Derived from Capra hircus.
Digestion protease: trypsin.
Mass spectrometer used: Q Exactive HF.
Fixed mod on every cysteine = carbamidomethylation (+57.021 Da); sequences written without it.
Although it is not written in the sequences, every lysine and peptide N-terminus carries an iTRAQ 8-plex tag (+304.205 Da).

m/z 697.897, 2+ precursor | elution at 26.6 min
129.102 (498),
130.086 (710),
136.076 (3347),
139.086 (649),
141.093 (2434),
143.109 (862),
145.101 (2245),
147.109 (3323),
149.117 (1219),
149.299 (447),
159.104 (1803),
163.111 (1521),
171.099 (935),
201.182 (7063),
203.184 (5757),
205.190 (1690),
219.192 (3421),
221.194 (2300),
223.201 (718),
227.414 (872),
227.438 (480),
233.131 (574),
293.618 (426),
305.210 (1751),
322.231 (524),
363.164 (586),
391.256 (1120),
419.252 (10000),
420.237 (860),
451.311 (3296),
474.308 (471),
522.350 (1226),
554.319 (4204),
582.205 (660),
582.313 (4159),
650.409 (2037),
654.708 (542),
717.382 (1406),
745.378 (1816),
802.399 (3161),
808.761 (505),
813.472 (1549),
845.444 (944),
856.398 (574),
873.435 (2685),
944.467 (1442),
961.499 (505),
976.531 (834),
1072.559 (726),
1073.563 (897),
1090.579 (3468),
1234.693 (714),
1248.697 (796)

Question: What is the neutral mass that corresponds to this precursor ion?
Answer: 1393.779 Da. Working: subtract the proton mass 1.00728 from the m/z, then multiply by 2.

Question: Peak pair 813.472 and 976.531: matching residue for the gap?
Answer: Observed 163.059, residue mass 163.063, matched to tyrosine (Y).

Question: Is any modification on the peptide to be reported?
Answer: No, none.

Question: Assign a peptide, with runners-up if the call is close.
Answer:
  NYYGAAK [99%]

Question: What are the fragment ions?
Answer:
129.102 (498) [?],
130.086 (710) [?],
136.076 (3347) [immonium Y],
139.086 (649) [?],
141.093 (2434) [?],
143.109 (862) [?],
145.101 (2245) [?],
147.109 (3323) [?],
149.117 (1219) [?],
149.299 (447) [?],
159.104 (1803) [?],
163.111 (1521) [?],
171.099 (935) [?],
201.182 (7063) [?],
203.184 (5757) [?],
205.190 (1690) [?],
219.192 (3421) [?],
221.194 (2300) [?],
223.201 (718) [?],
227.414 (872) [?],
227.438 (480) [?],
233.131 (574) [?],
293.618 (426) [?],
305.210 (1751) [tag ion],
322.231 (524) [?],
363.164 (586) [internal YGAA],
391.256 (1120) [a1],
419.252 (10000) [b1],
420.237 (860) [?],
451.311 (3296) [y1],
474.308 (471) [?],
522.350 (1226) [y2],
554.319 (4204) [a2],
582.205 (660) [?],
582.313 (4159) [b2],
650.409 (2037) [y4],
654.708 (542) [?],
717.382 (1406) [a3],
745.378 (1816) [b3],
802.399 (3161) [b4],
808.761 (505) [?],
813.472 (1549) [y5],
845.444 (944) [?],
856.398 (574) [b5-NH3],
873.435 (2685) [b5],
944.467 (1442) [b6],
961.499 (505) [?],
976.531 (834) [y6],
1072.559 (726) [?],
1073.563 (897) [?],
1090.579 (3468) [?],
1234.693 (714) [?],
1248.697 (796) [?]